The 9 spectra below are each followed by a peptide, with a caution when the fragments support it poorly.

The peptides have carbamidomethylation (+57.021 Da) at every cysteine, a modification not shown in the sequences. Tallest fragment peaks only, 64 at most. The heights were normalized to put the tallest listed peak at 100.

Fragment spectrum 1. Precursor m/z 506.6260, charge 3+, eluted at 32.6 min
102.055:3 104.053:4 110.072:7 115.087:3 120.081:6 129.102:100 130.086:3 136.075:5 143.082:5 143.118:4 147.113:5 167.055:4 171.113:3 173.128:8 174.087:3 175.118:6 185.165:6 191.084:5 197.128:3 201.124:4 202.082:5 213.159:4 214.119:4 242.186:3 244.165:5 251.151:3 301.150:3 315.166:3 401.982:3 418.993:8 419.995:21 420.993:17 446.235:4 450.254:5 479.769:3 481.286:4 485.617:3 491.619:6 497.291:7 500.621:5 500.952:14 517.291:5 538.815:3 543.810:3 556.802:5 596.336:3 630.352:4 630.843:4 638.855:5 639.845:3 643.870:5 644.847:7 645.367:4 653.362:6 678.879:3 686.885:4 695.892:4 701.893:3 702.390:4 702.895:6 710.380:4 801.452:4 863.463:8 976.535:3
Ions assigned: nothing assigned
Sequence: no peptide assigned

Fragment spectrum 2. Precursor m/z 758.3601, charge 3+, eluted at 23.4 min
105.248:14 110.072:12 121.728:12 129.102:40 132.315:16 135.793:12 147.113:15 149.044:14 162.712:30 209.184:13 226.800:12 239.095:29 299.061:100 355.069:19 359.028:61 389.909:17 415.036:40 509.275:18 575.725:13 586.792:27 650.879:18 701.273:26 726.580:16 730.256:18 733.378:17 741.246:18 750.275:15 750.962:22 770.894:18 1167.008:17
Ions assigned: nothing assigned
Sequence: unidentified

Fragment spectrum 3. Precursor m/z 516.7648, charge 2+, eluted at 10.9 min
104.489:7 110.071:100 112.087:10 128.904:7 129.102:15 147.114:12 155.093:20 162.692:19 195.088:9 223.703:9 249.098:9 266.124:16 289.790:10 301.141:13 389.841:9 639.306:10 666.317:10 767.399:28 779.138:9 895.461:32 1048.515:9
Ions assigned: 110.071 = immonium H, 895.461 = y7, 767.399 = y6, 266.124 = b2, 129.102 = y1-H2O, 147.114 = y1, 112.087 = immonium R-NH3, 249.098 = b2-NH3
Sequence: HQSDRYVK
Est. probability: 70%
Alternative assignments: none

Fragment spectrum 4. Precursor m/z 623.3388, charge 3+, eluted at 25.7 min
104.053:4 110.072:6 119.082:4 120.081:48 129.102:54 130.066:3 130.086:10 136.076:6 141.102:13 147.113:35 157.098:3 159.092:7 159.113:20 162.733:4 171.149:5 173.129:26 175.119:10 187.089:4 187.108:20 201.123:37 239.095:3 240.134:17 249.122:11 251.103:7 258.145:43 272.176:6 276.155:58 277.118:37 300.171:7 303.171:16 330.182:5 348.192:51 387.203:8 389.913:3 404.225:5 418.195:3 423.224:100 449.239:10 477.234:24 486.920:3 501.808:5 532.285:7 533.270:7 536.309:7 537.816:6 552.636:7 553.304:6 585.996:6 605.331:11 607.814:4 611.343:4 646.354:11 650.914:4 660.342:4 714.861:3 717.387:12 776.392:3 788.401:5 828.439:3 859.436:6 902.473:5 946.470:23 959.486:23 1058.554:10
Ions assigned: nothing assigned
Sequence: unassigned

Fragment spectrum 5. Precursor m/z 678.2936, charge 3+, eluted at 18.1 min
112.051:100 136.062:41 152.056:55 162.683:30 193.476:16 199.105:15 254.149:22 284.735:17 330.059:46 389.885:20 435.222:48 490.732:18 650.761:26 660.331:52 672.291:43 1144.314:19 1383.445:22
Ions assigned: nothing assigned
Sequence: unidentified

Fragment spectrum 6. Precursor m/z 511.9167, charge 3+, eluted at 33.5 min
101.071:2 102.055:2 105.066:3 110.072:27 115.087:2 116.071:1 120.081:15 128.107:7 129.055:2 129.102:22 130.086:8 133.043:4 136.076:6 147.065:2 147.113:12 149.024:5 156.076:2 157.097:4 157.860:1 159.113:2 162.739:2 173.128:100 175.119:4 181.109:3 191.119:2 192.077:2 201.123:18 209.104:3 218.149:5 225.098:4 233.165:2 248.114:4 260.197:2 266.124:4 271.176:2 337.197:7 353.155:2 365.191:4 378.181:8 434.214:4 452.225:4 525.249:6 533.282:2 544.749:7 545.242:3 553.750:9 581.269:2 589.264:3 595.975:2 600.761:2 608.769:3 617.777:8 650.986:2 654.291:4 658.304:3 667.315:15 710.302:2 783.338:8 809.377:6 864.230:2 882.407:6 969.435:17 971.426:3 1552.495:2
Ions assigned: nothing assigned
Sequence: unassigned

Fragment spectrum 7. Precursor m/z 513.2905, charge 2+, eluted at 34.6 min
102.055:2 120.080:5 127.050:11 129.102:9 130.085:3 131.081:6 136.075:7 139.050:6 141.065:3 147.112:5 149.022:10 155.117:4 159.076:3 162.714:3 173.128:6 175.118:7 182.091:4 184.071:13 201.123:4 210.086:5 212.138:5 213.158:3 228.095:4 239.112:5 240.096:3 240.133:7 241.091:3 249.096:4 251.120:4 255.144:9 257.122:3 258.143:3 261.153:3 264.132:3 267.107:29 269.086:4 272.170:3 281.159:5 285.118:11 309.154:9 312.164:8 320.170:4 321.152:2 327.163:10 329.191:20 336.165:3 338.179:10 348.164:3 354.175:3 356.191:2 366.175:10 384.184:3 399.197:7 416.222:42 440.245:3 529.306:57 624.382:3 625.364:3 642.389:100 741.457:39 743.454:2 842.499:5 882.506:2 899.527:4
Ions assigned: nothing assigned
Sequence: no reliable match

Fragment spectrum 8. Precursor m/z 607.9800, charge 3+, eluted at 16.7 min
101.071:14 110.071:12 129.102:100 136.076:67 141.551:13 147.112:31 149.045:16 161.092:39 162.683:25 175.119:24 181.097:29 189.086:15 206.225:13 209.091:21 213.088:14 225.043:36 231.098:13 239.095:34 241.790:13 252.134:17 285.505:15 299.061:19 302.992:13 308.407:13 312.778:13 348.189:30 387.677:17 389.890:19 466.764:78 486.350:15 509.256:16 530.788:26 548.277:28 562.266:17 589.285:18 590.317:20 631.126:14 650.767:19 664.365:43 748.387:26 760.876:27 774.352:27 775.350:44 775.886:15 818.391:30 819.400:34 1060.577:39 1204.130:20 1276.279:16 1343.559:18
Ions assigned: nothing assigned
Sequence: not identified

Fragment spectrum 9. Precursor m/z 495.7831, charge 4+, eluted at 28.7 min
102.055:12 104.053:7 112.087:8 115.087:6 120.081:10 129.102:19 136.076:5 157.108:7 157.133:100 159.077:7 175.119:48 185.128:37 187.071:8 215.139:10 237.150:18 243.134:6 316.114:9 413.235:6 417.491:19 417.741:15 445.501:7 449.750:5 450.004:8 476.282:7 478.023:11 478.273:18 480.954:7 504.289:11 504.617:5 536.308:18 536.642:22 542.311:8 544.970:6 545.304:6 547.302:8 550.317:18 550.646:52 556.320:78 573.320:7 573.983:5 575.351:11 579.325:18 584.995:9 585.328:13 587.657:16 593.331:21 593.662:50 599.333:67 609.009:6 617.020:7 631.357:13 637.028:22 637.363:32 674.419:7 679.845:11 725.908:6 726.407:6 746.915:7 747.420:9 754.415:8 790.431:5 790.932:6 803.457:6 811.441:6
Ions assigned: nothing assigned
Sequence: no peptide assigned

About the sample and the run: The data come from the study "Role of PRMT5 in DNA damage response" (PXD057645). The sample analysed here came from Homo sapiens. The study examines PRMT5, a symmetric arginine dimethyltransferase, and its interacting nuclear and mitochondrial proteins in human cells, and evaluates arginine methylation of these partners. Peptides were produced with trypsin as the protease. Instrument = Orbitrap Exploris 240; fragmentation = HCD.